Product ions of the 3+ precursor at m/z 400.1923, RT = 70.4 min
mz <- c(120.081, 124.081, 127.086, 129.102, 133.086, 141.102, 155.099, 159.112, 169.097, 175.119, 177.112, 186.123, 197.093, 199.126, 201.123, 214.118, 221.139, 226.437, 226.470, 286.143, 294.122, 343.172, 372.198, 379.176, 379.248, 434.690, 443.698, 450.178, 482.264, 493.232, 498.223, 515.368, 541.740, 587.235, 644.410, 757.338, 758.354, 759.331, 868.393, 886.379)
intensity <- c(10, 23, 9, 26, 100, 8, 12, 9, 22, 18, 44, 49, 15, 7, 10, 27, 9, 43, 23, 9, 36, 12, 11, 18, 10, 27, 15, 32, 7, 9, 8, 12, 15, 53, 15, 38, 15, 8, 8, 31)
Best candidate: VNVEGIHC[+57.0215]DR
Match probability: 99%
Calculated monoisotopic mass: 1197.5561 Da | Precursor mass error: -0.8 ppm | Cleavages seen: 6 of 9 | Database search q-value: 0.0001 | Protein match: Laminin subunit alpha-2 (LAMA2, P24043) | Species: Homo sapiens | Order not fixed by the main ion series: V1-N2, G5-I6, C8-D9
Assignments:
* 175.119 = y1
* 186.123 = a2
* 197.093 = b2-NH3
* 214.118 = b2
* 286.143 = VEG internal
* 294.122 = y4^2
* 379.176 = y6^2
* 434.690 = y7-H2O^2
* 443.698 = y7^2
* 450.178 = y3
* 493.232 = y8^2
* 541.740 = y9-NH3^2
* 587.235 = y4
* 757.338 = y6
* 886.379 = y7

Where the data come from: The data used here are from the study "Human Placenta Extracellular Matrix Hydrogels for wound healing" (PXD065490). The sample was obtained from Homo sapiens. Sample conditions: material: decellularized placental extracellular matrix. Proteolysis was carried out with trypsin. Acquired on Orbitrap Exploris 480.